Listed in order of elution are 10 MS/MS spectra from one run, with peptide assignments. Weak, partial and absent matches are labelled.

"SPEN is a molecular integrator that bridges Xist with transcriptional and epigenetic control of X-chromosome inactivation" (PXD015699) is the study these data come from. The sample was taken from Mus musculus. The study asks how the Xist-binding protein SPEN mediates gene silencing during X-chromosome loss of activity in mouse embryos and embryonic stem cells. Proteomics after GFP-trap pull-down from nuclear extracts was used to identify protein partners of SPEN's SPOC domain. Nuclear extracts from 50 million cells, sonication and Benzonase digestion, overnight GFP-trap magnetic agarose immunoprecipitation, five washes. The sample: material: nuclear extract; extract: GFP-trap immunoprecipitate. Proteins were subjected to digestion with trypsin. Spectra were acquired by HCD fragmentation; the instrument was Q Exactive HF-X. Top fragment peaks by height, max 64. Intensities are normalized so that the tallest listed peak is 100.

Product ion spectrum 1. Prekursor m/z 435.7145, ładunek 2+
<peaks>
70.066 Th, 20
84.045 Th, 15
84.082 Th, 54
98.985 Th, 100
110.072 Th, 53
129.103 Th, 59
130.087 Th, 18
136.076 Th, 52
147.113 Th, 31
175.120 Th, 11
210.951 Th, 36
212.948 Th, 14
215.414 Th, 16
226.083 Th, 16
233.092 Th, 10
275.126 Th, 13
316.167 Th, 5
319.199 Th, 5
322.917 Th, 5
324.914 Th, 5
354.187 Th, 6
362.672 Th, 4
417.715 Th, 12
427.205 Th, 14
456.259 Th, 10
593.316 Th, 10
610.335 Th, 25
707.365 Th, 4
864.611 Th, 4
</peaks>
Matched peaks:
mz,ion
84.082,immonium K-NH3
110.072,immonium H
129.103,y1-H2O
130.087,y1-NH3
136.076,immonium Y
147.113,y1
319.199,y3
354.187,y6^2
427.205,p-NH3^2
456.259,y4
593.316,y5
707.365,y6
Best match: YNHHTAK
How sure: confident
Mods: none

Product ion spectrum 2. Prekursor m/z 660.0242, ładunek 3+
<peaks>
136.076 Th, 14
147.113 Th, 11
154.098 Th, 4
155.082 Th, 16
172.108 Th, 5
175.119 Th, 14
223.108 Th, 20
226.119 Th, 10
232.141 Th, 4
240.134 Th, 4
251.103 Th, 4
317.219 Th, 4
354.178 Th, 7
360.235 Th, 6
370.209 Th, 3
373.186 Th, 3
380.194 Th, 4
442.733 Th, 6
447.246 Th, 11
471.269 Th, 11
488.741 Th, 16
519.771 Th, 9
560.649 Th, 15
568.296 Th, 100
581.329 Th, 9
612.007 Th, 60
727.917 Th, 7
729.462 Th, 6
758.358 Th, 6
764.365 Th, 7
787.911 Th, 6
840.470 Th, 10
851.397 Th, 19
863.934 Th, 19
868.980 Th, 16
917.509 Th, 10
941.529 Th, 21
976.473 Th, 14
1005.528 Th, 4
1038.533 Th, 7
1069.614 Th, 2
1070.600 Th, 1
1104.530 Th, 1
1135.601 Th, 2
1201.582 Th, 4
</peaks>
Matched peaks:
mz,ion
147.113,y1
317.219,y3
471.269,y9^2
612.007,y18^3
727.917,y14^2
840.470,y16^2
868.980,y17^2
917.509,y18^2
941.529,y9
1069.614,y10
Best match: GSPGPQGAKEKPDGELLGIK
How sure: probable
Mods: none

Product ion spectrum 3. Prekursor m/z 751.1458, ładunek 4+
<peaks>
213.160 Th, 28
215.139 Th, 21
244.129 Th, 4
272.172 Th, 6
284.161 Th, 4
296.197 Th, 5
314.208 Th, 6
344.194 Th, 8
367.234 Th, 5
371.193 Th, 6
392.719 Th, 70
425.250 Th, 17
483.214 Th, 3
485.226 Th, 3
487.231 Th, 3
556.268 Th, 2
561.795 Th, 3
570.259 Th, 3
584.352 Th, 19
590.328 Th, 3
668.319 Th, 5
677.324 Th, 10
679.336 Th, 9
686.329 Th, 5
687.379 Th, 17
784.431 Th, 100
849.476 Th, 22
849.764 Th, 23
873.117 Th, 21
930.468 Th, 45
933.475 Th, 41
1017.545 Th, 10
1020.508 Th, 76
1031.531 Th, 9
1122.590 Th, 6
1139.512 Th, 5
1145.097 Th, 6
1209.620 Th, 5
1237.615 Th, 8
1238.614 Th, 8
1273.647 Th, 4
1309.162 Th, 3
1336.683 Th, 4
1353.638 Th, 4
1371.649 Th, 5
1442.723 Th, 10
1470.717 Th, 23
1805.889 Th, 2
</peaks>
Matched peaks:
mz,ion
213.160,b2
244.129,TAA internal
272.172,y2
296.197,b3-H2O
314.208,b3
367.234,b4-H2O
425.250,y8^2
561.795,y11^2
584.352,y5
590.328,b12-NH3^2
873.117,y25^3
930.468,y27^3
1031.531,y19^2
1122.590,y11
1145.097,y21^2
1209.620,b24^2
1237.615,y12
1238.614,y12 isotope
1273.647,y24^2
1309.162,y25^2
1336.683,y13
1805.889,y17
Best match: IVTAAGAENIQKPDEKVDESGPPAPSKPR
How sure: probable
Mods: none
Likely co-fragmented peptide: TLSSPSNRPSGEASVPPTSAVGR [z=3] - b2 215.139, y7 687.379, y8 784.431, b14 1371.649, b15 1470.717

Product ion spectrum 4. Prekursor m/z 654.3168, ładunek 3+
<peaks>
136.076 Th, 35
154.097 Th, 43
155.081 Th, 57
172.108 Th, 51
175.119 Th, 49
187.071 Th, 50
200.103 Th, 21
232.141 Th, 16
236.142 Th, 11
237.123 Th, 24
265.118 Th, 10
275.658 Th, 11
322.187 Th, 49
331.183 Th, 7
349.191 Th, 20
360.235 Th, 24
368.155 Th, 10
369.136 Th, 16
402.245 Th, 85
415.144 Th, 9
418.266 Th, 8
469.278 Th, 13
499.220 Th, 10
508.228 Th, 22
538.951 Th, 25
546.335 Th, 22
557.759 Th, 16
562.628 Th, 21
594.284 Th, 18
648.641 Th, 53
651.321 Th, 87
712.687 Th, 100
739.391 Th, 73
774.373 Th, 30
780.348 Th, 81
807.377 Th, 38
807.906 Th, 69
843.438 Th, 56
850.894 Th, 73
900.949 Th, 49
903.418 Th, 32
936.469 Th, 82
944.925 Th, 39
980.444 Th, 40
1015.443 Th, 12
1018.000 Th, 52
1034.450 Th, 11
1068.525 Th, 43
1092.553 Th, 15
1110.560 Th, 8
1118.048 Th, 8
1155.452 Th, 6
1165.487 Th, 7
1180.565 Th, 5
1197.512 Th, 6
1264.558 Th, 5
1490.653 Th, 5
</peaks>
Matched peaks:
mz,ion
175.119,y1
232.141,y2
236.142,b4^2
349.191,b6^2
402.245,y4
594.284,b10^2
648.641,p-NH3^3
774.373,y8
780.348,b14^2
903.418,y9
1034.450,y10
1165.487,y11
1264.558,y12
1490.653,y14
Best match: RTGRPEVMMEGAEDGLGR
How sure: confident
Mods: none

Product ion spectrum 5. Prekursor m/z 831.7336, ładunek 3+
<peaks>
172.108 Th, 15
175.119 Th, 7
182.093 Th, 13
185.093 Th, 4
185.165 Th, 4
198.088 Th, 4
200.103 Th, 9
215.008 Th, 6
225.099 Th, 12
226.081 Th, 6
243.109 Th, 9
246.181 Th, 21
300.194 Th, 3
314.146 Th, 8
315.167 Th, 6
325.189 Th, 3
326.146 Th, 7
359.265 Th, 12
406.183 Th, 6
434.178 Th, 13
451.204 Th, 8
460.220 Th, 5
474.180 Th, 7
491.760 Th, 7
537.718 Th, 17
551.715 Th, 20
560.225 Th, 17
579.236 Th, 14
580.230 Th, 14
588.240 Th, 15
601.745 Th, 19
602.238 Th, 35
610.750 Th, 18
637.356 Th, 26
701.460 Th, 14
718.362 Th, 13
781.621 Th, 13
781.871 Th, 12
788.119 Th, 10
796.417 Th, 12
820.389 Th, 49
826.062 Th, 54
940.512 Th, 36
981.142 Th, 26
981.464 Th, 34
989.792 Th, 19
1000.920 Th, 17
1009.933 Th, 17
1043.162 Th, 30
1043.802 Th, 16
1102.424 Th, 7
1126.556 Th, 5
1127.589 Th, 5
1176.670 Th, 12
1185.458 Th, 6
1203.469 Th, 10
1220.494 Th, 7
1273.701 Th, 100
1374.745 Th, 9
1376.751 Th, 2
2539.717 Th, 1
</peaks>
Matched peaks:
mz,ion
185.093,PS internal
225.099,b2-H2O
226.081,b2-NH3
243.109,b2
246.181,y2
300.194,SVI internal
314.146,b3
326.146,SHT internal
359.265,y3
434.178,b4-NH3
451.204,b4
474.180,PSSSD internal
551.715,b10-NH3^2
560.225,b10^2
601.745,b11-H2O^2
602.238,b11-NH3^2
610.750,b11^2
637.356,y13^2
701.460,y7
826.062,p-NH3^3
1009.933,b20-NH3^2
1102.424,b10-NH3
1203.469,b11-NH3
1220.494,b11
1273.701,y13
1374.745,y14
Best match: QNAHVDDDSHTPSSSDVGVSVIVK
How sure: probable
Mods: none

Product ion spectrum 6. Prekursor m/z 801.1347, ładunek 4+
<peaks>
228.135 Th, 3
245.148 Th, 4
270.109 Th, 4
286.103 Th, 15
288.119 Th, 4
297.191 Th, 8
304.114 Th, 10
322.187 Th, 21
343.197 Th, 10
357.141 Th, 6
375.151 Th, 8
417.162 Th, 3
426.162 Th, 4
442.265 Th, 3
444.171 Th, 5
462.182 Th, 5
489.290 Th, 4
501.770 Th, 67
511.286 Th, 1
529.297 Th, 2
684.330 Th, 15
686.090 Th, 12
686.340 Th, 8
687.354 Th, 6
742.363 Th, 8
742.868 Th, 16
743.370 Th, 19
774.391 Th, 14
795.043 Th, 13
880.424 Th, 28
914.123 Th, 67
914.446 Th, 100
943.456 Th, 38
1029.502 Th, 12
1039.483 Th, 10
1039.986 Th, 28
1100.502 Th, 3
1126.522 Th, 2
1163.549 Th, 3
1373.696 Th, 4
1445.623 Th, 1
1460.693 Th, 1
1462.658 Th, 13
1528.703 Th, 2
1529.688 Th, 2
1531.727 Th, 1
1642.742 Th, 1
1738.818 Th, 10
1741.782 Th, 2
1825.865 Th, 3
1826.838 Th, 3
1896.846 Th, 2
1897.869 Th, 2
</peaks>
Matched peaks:
mz,ion
228.135,LGG internal
245.148,y4^2
270.109,SEA-H2O internal
286.103,b3-H2O
288.119,SEA internal
304.114,b3
357.141,b4-H2O
375.151,b4
444.171,b5-H2O
462.182,b5
489.290,y4
501.770,y9^2
684.330,y12^2
687.354,y6-H2O
774.391,y7-H2O
914.123,y26^3
1100.502,b22^2
Best match: SSEASPLGGLRPHNASSADSYDPISTDASRR
How sure: possible

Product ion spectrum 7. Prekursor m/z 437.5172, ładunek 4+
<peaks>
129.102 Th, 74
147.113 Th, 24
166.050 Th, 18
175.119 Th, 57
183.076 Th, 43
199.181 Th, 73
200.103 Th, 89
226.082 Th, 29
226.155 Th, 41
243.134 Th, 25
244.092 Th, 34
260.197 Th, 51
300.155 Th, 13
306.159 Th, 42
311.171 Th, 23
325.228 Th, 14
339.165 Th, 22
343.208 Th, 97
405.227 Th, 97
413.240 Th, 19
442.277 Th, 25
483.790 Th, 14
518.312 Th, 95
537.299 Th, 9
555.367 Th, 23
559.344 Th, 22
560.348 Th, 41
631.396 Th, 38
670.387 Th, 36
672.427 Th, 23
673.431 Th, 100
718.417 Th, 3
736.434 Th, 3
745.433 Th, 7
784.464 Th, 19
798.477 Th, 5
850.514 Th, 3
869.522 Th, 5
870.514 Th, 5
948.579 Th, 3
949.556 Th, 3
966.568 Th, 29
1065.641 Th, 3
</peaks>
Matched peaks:
mz,ion
175.119,y1
199.181,a2
343.208,y3
442.277,y4
483.790,y9^2
670.387,y6
798.477,y7
869.522,y8
966.568,y9
1065.641,y10
Best match: LIETPKVPAKDLVPAR
How sure: confident
Mods: none
Likely co-fragmented peptide: ENILVMR [z=2] - b2 244.092, y2 306.159, y3 405.227, y4 518.312, y5 631.396, y6 745.433

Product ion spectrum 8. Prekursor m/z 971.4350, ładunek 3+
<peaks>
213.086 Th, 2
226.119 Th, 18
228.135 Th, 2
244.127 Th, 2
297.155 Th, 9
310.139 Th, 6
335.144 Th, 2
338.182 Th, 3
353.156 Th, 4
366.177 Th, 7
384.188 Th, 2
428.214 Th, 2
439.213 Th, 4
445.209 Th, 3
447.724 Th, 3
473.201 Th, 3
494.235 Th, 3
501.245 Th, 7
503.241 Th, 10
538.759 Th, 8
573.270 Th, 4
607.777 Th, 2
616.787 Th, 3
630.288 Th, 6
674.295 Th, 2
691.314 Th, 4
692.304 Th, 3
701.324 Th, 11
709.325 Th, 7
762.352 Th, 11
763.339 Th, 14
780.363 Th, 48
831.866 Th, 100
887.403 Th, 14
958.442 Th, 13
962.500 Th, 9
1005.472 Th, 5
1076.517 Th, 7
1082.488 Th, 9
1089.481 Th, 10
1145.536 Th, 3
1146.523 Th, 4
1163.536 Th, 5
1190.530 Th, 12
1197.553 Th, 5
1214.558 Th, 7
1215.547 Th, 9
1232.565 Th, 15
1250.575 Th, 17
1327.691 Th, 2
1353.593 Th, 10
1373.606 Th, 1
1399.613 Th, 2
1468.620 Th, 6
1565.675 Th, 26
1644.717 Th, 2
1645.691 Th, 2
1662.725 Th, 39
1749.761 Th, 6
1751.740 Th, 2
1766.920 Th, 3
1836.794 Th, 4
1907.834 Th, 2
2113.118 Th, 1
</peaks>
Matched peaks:
mz,ion
213.086,PD internal
226.119,PQ internal
297.155,APQ internal
310.139,PPD internal
335.144,b3-H2O
338.182,y2
353.156,b3
384.188,PQAS internal
428.214,PTSAA internal
439.213,b9^2
473.201,PPDY internal
494.235,b10-H2O^2
501.245,y3
503.241,b10^2
538.759,b11^2
573.270,b12-H2O^2
616.787,b13-H2O^2
630.288,y4
691.314,b7-H2O
692.304,b7-NH3
701.324,y5
709.325,b7
762.352,b8-H2O
763.339,b8-NH3
780.363,b8
831.866,y13^2
887.403,y6
958.442,y7
1005.472,b10
1076.517,b11
1089.481,y8
1145.536,b12-H2O
1146.523,b12-NH3
1163.536,b12
1190.530,y9
1232.565,b13-H2O
1250.575,b13
1353.593,y10
1468.620,y11
1565.675,y12
1644.717,y13-H2O
1645.691,y13-NH3
1662.725,y13
1749.761,y14
1836.794,y15
1907.834,y16
Best match: QSHPTSAAPQASSPPDYTMAWAEYYR
How sure: confident
Mods: none

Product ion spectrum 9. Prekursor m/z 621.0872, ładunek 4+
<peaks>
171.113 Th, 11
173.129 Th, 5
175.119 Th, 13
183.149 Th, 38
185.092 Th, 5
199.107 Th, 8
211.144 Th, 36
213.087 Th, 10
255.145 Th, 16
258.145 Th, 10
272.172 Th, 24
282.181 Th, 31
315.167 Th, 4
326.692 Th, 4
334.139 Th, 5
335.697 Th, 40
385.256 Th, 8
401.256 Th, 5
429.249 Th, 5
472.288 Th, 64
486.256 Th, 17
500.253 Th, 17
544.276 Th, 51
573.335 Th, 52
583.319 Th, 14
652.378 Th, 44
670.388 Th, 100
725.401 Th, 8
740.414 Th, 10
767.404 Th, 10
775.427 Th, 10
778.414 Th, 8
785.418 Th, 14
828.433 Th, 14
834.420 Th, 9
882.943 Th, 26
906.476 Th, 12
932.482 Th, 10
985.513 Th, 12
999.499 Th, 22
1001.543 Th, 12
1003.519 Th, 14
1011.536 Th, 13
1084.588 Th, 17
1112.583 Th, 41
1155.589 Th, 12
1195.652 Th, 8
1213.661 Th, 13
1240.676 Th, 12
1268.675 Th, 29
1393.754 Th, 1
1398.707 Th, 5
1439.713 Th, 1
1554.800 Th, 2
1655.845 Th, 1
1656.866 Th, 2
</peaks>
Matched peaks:
mz,ion
171.113,PT-CO internal
175.119,y1
183.149,IP-CO internal
185.092,DP-CO internal
199.107,PT internal
211.144,IP internal
213.087,DP internal
255.145,y2-NH3
258.145,b3
272.172,y2
282.181,PLA internal
315.167,b4
326.692,y6-H2O^2
334.139,AFD internal
335.697,y6^2
385.256,y3
429.249,PLAF internal
472.288,y4
544.276,PLAFD internal
573.335,y5
652.378,y6-H2O
670.388,y6
767.404,y7-H2O
775.427,b15^2
785.418,y7
906.476,b17^2
932.482,y8
985.513,y9-H2O
1003.519,y9
1155.589,b11
1195.652,y11-H2O
1213.661,y11
1240.676,a12
1268.675,b12
Best match: GVTGVDLYRGHIPLAFDPTSIPR
How sure: confident
Mods: none

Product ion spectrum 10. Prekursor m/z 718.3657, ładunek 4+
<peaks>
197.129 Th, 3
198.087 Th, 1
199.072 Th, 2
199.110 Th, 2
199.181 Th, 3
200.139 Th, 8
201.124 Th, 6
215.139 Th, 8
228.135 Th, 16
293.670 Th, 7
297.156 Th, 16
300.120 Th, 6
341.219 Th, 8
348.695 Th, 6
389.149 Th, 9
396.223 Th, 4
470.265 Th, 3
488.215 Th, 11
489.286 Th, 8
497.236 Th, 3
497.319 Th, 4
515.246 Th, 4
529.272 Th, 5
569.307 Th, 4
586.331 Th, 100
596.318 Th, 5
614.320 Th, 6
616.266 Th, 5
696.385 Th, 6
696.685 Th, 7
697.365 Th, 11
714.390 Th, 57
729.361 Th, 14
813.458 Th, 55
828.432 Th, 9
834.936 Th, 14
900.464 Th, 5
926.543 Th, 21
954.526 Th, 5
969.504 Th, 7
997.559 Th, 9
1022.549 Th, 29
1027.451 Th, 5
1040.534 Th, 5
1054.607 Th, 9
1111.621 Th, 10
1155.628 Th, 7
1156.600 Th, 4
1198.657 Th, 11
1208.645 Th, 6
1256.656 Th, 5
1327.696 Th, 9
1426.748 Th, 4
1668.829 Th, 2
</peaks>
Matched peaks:
mz,ion
215.139,a2
529.272,y5
569.307,y11-H2O^2
834.936,y16^2
900.464,y17^2
997.559,y9
1155.628,y11
1256.656,y12
1668.829,y16
Best match: LEAMSQVIQAMPSDLTSAIQNIHSASK
How sure: possible